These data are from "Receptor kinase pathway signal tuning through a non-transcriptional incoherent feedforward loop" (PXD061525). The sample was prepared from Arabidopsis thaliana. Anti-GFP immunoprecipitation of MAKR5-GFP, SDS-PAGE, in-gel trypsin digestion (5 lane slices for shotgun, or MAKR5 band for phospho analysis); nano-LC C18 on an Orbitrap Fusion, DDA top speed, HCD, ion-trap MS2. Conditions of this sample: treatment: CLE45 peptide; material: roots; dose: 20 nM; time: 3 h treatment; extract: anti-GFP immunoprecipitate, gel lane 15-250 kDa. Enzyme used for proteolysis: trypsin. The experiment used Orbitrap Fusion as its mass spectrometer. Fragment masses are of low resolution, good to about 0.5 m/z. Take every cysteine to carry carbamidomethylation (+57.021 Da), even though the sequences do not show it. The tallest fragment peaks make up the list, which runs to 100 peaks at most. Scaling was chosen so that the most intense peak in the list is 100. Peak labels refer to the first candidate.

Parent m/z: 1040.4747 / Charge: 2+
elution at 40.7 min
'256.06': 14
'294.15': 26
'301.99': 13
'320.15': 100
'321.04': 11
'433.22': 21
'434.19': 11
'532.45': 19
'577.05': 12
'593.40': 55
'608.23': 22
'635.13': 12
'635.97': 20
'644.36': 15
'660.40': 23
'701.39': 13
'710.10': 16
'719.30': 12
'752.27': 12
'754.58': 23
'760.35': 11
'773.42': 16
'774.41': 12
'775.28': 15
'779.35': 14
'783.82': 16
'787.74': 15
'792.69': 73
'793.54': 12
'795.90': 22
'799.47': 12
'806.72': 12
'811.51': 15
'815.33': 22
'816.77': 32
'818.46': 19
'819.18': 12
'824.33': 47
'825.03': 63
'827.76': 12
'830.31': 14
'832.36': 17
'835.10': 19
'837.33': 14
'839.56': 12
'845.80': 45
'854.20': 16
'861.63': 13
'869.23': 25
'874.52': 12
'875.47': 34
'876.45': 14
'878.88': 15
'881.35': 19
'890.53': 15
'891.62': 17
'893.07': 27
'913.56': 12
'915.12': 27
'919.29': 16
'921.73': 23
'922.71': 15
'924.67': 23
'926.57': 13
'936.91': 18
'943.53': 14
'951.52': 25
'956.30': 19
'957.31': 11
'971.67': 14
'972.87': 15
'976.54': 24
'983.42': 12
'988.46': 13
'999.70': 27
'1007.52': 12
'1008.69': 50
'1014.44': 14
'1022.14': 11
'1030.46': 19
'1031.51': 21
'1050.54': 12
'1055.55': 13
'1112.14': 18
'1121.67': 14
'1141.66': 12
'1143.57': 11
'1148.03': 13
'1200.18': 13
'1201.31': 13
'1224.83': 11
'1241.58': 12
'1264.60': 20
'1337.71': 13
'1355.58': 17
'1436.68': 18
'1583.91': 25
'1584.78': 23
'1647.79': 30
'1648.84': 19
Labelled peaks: y2 +M[+15.9949]K = 294.15, y5 +PSD = 593.40, y7 +PK = 818.46, y8 +G = 875.47, y9 +L = 988.46, y11 +FE = 1264.60, y13 +GD = 1436.68, y15 +PN = 1647.79, y15(2+) = 824.33, b3 +DGM[+15.9949] = 320.15, b4 +L = 433.22, b6 +PN = 644.36, b7 +G = 701.39, parent-18(2+) = 1031.51, y8 isotope = 876.45, y15 isotope = 1648.84
Peptide call: DGM[+15.9949]LPNGDFELGPKPSDM[+15.9949]K
Certainty: 99%
Formula: C88H138N22O32S2
Calculated monoisotopic mass: 2078.9289 Da
Precursor error: +2.9 ppm
Matched intensity: 23%
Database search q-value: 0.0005
Order not fixed by the main ion series: D1-M3, P5-N6, F9-E10, P13-K14, P15-D17, M18-K19